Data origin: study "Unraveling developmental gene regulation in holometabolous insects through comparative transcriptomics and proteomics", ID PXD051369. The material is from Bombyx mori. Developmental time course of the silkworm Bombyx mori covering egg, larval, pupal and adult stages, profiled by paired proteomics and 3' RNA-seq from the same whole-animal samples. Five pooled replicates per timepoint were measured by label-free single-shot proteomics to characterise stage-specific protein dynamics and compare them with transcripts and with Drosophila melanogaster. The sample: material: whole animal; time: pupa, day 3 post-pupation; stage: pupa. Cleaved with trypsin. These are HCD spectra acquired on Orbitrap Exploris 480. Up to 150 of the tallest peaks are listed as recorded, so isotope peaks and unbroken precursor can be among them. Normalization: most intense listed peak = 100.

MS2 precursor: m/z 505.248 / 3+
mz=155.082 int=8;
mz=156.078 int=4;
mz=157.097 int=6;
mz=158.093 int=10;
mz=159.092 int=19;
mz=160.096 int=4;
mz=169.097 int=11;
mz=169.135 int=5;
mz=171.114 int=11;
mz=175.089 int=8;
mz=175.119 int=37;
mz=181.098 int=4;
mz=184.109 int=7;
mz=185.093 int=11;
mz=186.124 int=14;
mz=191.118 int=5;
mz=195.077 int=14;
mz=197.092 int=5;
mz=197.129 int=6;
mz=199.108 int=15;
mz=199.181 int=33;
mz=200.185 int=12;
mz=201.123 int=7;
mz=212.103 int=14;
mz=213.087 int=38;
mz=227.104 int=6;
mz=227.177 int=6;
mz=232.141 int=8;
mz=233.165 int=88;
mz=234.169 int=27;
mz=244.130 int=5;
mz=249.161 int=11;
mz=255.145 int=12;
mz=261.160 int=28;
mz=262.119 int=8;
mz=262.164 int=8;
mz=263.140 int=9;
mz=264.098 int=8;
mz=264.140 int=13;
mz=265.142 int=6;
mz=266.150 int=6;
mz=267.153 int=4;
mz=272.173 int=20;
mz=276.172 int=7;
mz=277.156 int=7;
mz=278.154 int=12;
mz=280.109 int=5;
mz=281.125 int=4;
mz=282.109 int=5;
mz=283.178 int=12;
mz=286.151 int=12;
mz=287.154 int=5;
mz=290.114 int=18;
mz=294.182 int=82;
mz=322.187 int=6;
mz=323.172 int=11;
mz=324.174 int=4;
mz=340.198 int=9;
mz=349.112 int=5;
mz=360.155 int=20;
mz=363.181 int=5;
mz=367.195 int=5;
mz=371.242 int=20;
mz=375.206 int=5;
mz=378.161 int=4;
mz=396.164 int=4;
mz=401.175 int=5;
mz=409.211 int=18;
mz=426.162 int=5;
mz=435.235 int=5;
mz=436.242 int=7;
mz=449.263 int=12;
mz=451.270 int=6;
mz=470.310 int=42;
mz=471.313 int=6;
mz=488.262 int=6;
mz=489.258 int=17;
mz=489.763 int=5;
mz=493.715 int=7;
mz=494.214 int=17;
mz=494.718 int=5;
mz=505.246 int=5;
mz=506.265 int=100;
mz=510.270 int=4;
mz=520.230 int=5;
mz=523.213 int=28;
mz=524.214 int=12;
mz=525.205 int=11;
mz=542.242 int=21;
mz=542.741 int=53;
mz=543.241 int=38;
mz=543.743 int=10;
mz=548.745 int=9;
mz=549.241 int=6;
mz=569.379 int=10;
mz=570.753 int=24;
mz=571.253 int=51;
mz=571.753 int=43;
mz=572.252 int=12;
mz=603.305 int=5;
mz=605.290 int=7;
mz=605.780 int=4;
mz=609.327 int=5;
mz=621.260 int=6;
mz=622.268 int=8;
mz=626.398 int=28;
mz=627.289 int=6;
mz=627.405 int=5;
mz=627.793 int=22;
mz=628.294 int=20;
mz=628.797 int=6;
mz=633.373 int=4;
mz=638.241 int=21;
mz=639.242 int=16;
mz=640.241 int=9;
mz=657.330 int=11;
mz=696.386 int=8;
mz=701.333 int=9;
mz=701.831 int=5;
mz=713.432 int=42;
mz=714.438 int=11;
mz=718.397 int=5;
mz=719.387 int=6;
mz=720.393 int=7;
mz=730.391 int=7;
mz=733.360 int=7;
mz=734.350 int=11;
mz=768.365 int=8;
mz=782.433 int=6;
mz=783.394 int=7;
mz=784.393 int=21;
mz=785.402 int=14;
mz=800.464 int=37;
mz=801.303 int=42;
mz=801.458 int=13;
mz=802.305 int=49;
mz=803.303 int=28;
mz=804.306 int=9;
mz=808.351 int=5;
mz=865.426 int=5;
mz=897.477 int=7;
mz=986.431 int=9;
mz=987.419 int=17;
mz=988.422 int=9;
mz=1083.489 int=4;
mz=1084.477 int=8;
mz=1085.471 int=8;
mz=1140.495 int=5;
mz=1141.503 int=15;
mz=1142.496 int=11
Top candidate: IFLGPK[+57.0215]YDC[+57.0215]MGR - 90%
Elemental formula: C67H104N18O18S2 | Calculated monoisotopic mass: 1512.7217 Da | Bonds covered: 10 of 11 | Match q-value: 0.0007 | Order not fixed by the main ion series: I1-F2
Peak annotations:
ion	m/z
y1-NH3	158.09
y1	175.12
y2	232.14
a2	233.17
a2 13C	234.17
b2	261.16
b2 13C	262.16
int(GPK[+57.0215])	340.20
y3	363.18
y7++	493.72
precursor+++	505.25
y4	523.21
y4 13C	524.21
y8++	542.24
y9++	570.75
y10++	627.29
y5	638.24
y5 13C	639.24
y5 13C2	640.24
b6	713.43
b6 13C	714.44
y6	801.30
y7	986.43
y9	1140.50